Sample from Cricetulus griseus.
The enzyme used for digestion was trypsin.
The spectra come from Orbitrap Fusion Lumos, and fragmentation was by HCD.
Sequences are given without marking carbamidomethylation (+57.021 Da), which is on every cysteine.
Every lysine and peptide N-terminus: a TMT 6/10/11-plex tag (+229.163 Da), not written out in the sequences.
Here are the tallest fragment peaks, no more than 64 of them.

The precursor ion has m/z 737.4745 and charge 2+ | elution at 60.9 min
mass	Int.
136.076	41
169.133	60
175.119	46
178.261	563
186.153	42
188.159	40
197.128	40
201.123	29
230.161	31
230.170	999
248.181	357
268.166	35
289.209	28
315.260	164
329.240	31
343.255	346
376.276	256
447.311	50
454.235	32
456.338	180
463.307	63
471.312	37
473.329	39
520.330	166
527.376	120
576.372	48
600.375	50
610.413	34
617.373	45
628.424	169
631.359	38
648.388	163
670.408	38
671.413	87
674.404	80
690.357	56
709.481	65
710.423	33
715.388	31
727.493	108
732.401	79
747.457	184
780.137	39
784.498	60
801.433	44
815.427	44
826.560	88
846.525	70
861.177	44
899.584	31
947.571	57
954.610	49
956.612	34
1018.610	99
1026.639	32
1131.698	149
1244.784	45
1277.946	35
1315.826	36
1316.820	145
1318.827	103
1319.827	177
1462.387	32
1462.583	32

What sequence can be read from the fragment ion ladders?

Given a precursor m/z of 737.4745 and a charge of 2+, the neutral mass equals 1472.934 Da.

y ions, from the C-terminus, starting at water plus a proton (19.018):
y1 376.276: +357.258 = K(+229.16)
y2 463.307: +87.031 = S
y3 520.330: +57.023 = G
y4 648.388: +128.058 = Q
y5 747.457: +99.069 = V
y6 846.525: +99.068 = V
y7 947.571: +101.046 = T
y8 1018.610: +71.039 = A
y9 1131.698: +113.088 = L/I
Remaining mass between the last y ion and MH+: 342.24 = L/I with the terminal +229.16

b series, read from the N-terminus, beginning at a proton (1.007):
b1 343.255: +342.248 = L/I with the terminal +229.16
b2 456.338: +113.083 = L/I
b3 527.376: +71.038 = A
b4 628.424: +101.048 = T
b5 727.493: +99.069 = V
b6 826.560: +99.067 = V

Matched to ILATVVQGSK, 1472.933 Da calc. Caveat: nothing in these steps tells L from I.

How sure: firm
Matched peaks:
intact tag: 230.170
a1+: 315.260
b1+: 343.255
y1+: 376.276
b2+: 456.338
y2+: 463.307
y3+: 520.330
b3+: 527.376
b4-H2O+: 610.413
b4+: 628.424
y4-NH3+: 631.359
y4+: 648.388
b5-H2O+: 709.481
b5+: 727.493
y5+: 747.457
b6+: 826.560
y6+: 846.525
y7+: 947.571
y8+: 1018.610
y9+: 1131.698